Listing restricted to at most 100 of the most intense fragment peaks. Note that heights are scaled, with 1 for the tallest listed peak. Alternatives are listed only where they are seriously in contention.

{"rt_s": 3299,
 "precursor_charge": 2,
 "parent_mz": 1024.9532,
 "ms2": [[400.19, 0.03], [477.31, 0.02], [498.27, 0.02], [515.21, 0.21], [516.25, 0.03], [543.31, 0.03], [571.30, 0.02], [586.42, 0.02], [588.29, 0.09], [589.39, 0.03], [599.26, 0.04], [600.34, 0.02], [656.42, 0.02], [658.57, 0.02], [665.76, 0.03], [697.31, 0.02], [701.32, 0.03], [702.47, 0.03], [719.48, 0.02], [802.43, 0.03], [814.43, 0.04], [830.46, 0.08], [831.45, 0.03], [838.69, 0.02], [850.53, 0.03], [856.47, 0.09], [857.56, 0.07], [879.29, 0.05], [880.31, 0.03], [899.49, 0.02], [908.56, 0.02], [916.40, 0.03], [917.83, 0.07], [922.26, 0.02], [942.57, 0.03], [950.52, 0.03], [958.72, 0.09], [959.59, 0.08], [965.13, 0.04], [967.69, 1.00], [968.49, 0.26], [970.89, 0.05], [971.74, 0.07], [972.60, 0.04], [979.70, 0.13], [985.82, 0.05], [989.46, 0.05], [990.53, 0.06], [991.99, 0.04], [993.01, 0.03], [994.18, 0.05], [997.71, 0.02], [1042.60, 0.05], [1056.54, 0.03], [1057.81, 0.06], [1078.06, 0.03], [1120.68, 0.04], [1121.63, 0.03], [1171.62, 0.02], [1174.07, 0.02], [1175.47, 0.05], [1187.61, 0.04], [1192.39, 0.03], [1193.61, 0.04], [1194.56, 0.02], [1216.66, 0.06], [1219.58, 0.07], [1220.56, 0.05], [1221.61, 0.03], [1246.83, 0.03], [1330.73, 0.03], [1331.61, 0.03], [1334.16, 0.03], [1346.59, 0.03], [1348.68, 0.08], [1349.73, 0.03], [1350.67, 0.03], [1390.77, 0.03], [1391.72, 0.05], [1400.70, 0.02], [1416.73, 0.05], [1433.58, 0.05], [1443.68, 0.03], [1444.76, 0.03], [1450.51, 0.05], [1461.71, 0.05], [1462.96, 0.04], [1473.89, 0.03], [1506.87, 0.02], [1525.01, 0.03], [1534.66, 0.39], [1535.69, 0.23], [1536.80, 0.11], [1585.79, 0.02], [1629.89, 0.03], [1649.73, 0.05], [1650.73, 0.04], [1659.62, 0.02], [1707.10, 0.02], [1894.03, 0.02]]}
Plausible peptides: {"DRQDGEEVLQC[Carbamidomethyl]MPVC[Carbamidomethyl]GR": 0.99}
Elemental formula: C80H133N27O30S3
Theoretical neutral mass: 2047.8874 Da
Mass error: +2.2 ppm
Share of listed intensity explained: 51%
Bonds covered: 9 of 16
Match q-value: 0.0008
Protein: Complement C1r subcomponent-like protein (C1RL, Q9NZP8)
Order taken from the database: R2-Q3, G5-E6, V8-L9, P13-R17
Fragment assignments: 400.19 is b3+, 498.27 is b4-NH3+, 515.21 is b4+, 516.25 is b4+ M+1, 571.30 is y5-NH3+, 588.29 is y5+, 589.39 is y5+ M+1, 719.48 is y6+, 802.43 is a7+, 830.46 is b7+, 831.45 is b7+ M+1, 879.29 is y7+, 880.31 is y7+ M+1, 958.72 is y16-H2O++, 967.69 is y16++, 989.46 is y8-H2O+, 1042.60 is b9+, 1219.58 is y10+, 1220.56 is y10+ M+1, 1331.61 is y11-NH3+, 1348.68 is y11+, 1349.73 is y11+ M+1, 1433.58 is a12+, 1443.68 is b12-H2O+, 1444.76 is b12-H2O+ M+1, 1461.71 is b12+, 1534.66 is y13+, 1535.69 is y13+ M+1, 1649.73 is y14+, 1650.73 is y14+ M+1

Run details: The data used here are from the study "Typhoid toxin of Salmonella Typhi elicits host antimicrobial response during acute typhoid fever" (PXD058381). The origin of the sample is Homo sapiens. Sample details: material: blood plasma, immunodepleted of 14 abundant proteins. Proteins were proteolysed with trypsin. Instrument: LTQ Orbitrap Elite; fragmentation: CID. Expect fragment mass errors of up to 0.5 m/z.